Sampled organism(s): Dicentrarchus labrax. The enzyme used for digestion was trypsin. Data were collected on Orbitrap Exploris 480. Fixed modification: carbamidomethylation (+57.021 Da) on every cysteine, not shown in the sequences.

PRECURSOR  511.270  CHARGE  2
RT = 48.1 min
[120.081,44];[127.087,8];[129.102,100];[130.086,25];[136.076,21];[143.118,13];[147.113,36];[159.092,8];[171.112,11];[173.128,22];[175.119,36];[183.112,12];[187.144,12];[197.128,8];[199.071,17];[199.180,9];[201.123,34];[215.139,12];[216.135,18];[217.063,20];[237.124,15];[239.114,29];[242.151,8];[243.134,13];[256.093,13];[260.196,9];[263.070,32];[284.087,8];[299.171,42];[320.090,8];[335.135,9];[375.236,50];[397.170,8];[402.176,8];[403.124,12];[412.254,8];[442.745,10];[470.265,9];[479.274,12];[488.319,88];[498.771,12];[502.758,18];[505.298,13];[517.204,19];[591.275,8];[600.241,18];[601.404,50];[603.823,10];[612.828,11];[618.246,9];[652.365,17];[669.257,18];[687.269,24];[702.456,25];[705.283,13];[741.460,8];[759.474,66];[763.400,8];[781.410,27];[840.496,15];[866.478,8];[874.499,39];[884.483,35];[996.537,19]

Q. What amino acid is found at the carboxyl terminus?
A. R (arginine).

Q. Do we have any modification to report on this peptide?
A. Yes, the peptide has oxidation on M1.

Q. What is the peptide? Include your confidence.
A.
#1 M(ox)DGTILSIR (near certain, 99%)

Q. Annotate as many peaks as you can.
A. y4 (488.319) | y7 (759.474) | y5 (601.404) | y3 (375.236) | y8 (874.499) | y1 (175.119) | b2 (263.070) | y6 (702.456) | p-NH3++ (502.758) | b2-CH4SO (199.071) | b3-CH4SO (256.093) | p-CH4SO++ (479.274) | b4-H2O (403.124) | b3 (320.090) | y7-H2O (741.460)

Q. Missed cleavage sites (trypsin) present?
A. No missed sites.

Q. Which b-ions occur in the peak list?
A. b2 and b3.

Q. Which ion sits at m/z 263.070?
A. Ion b2 is the peak at m/z 263.070: the first 2 residues (MD), charge 1+.